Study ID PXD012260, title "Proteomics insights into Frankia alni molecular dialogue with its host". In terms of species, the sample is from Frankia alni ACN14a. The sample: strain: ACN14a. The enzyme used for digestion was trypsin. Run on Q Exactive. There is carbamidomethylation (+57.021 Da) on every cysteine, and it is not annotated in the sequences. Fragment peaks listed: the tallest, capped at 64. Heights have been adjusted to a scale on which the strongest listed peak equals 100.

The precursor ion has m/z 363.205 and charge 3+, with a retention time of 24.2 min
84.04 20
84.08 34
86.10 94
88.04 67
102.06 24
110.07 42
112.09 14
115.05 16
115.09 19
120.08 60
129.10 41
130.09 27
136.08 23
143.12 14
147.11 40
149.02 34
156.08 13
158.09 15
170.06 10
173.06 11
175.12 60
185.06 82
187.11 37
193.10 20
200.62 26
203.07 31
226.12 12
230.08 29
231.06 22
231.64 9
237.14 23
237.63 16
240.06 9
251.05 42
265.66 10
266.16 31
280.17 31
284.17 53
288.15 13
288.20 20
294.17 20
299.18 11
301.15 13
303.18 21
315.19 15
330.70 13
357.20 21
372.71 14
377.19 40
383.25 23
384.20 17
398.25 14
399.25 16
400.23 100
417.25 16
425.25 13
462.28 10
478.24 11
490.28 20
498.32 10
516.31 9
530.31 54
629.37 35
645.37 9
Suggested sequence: GYRLPTPQR [confident, 99%]
PTMs: none; Elemental formula: C48H78N16O13; Explained intensity: 33%; Protein match: Putative glutamate--cysteine ligase 2-1 (FRAAL1203, Q0RRF4); Location: 273-281; Protein's organism: Frankia alni; Observed mass: 1086.593 Da; Residues whose order the peaks leave open: G1-R3
Annotated peaks:
400.23	y3
86.10	immonium L/I
175.12	y1
530.31	int. YRLP
377.19	b3
200.62	y3(2+)
136.08	immonium Y
357.20	prec-18(3+)
303.18	y2
193.10	a2
294.17	b5(2+)
84.04	immonium Q-17
490.28	b4
158.09	y1-17
112.09	immonium R-17
425.25	y7-18(2+)
462.28	a4